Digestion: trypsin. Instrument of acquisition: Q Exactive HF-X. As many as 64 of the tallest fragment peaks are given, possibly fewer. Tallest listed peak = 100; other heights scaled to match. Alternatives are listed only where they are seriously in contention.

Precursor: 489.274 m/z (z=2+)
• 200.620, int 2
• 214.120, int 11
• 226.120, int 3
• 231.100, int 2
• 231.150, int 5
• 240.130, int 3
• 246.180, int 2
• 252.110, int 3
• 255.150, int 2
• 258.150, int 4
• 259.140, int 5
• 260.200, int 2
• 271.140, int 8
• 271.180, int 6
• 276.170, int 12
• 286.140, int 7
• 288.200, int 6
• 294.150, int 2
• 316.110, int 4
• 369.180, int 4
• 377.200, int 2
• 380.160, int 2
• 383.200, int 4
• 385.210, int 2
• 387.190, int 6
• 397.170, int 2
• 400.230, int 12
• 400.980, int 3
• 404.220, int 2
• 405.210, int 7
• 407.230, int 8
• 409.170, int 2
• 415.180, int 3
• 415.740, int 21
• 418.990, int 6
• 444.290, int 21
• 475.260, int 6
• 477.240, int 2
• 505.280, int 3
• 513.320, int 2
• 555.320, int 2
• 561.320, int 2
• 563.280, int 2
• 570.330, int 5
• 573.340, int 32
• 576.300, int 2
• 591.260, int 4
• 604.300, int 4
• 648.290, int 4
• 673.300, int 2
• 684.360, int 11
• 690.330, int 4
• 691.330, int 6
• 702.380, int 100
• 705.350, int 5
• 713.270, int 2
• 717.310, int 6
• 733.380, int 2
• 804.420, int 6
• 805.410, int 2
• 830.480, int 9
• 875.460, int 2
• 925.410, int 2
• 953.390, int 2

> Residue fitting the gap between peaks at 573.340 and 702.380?
The separation is 129.040, consistent with glutamate (E) at residue mass 129.043.

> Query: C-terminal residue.
R, that is, arginine.

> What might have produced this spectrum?
FKEEGVLR
Conf.: very strong

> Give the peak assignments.
y6 = 702.380 | y5 = 573.340 | y4 = 444.290 | y7++ = 415.740 | b2 = 276.170 | y6-H2O = 684.360 | y7 = 830.480 | y7-NH3++ = 407.230 | b3 = 405.210 | internal-EGV = 286.140 | y2-NH3 = 271.180 | internal-KEE = 387.190 | y2 = 288.200 | b2-NH3 = 259.140 | internal-EEGV = 415.180 | y5-H2O = 555.320

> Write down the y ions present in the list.
y2, y4, y5, y6 and y7.

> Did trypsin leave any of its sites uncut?
Missed sites: 1, after K2.

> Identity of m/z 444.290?
Assignment for m/z 444.290: y4, i.e. the last 4 residues (GVLR), charge 1+.

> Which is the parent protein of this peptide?
Dolichyl-diphosphooligosaccharide--protein glycosyltransferase 48 kDa subunit (Ddost, Q641Y0), residues 285 to 292.